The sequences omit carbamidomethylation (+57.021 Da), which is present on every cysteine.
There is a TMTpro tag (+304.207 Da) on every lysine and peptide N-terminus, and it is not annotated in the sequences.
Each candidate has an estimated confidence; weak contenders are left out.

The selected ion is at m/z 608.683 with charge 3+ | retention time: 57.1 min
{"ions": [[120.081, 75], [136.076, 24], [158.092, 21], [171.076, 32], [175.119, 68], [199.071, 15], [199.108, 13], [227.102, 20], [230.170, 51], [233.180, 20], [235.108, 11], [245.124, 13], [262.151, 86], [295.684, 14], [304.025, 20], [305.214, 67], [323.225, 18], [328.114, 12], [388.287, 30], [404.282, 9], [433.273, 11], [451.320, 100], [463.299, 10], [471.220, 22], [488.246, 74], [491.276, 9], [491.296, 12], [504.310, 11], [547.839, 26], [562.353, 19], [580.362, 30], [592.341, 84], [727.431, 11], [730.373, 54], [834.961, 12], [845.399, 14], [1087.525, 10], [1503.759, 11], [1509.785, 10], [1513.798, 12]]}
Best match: KLEDLEPESR
Confidence in the match: 99%
Mods: only the fixed ones
Chemical formula: C67[13C]14H136N16[15N]4O26
Monoisotopic mass: 1823.0286 Da
Backbone bonds with an ion: 6 of 9
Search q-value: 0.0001
Species: Rattus norvegicus
Precursor neutral mass: 1823.027 Da
Peak annotations:
158.092 y1-NH3
175.119 y1
245.124 y2-NH3
262.151 y2
305.214 intact tag
471.220 y4-NH3
488.246 y4
547.839 b4^2+
730.373 y6
845.399 y7
1087.525 y9

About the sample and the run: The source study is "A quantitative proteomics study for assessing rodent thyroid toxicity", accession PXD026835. The sample is from Rattus norvegicus. The digest was prepared with trypsin. Note that the data were acquired on Q Exactive HF with HCD fragmentation.